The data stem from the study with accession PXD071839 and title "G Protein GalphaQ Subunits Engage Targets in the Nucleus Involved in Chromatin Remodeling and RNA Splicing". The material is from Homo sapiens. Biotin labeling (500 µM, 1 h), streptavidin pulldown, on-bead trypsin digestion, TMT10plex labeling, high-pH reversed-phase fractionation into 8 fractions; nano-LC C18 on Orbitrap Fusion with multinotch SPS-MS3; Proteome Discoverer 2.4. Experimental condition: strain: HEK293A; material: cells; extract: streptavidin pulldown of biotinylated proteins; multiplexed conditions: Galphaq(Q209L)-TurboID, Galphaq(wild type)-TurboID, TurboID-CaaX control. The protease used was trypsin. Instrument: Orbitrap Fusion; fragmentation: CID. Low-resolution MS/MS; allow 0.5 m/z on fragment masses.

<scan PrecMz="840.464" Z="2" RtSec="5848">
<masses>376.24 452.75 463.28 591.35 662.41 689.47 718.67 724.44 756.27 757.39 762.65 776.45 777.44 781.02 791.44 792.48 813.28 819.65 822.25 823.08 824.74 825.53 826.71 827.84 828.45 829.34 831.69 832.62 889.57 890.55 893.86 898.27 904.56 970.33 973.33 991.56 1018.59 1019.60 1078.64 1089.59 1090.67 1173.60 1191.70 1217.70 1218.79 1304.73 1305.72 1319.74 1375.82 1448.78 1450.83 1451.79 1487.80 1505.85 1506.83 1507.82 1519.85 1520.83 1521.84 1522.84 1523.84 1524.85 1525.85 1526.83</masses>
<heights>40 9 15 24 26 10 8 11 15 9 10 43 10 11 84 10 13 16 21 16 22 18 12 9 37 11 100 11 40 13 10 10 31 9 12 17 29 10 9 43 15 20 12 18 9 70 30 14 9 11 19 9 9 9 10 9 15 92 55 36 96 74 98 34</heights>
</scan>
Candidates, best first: {"(tmtpro)-ASQAEISSLQSVR": "99%"}
Monoisotopic mass: 1678.9175 Da | Bonds covered: 11 of 12 | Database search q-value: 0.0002 | From protein: Golgin subfamily A member 3 (GOLGA3, Q08378) | Location: 563-575 | Protein's organism: Homo sapiens | Order taken from the database: S11-V12
Peak labels:
mz,ion
376.24,b1
463.28,b2
591.35,b3
662.41,b4
689.47,y6
776.45,y7
777.44,y7 isotope
791.44,b5
792.48,b5 isotope
831.69,precursor-H2O++
889.57,y8
890.55,y8 isotope
904.56,b6
991.56,b7
1018.59,y9
1019.60,y9 isotope
1078.64,b8
1089.59,y10
1090.67,y10 isotope
1173.60,b9-H2O
1191.70,b9
1217.70,y11
1218.79,y11 isotope
1304.73,y12
1305.72,y12 isotope
1319.74,b10
1487.80,b12-H2O
1505.85,b12
1506.83,b12 isotope